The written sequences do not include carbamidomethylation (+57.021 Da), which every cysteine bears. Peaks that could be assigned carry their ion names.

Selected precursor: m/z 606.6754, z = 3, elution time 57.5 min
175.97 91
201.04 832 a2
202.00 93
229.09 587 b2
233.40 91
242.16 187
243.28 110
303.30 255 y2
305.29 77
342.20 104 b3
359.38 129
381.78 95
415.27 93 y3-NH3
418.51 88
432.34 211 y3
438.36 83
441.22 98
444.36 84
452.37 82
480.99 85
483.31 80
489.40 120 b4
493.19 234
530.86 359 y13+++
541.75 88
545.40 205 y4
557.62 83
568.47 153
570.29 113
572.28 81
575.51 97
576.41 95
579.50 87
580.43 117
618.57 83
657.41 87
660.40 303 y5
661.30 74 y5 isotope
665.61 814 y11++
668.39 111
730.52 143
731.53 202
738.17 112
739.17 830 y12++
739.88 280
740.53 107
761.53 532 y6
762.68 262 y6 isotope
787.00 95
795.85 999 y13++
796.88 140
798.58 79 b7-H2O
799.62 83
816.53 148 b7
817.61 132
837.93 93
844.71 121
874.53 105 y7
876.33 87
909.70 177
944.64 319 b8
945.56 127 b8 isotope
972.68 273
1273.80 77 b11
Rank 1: DLLFKAQQLTDLERK (high)
Modified residues: none; Calculated mass: 1817.0047 Da; Share of listed intensity explained: 60%; Source protein: Leucine zipper protein 2 (LUZP2, A0A8D0WZU1); Residues whose order the peaks leave open: D1-L2, K5-Q7, R14-K15

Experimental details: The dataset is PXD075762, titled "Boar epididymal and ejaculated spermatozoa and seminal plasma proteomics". The specimen is from Sus scrofa domesticus. Enzymatic digestion was performed using trypsin. The fragmentation method was CID, and the measurements were made on LTQ Orbitrap Velos. Fragments were measured at unit resolution, so match them within 0.5 m/z.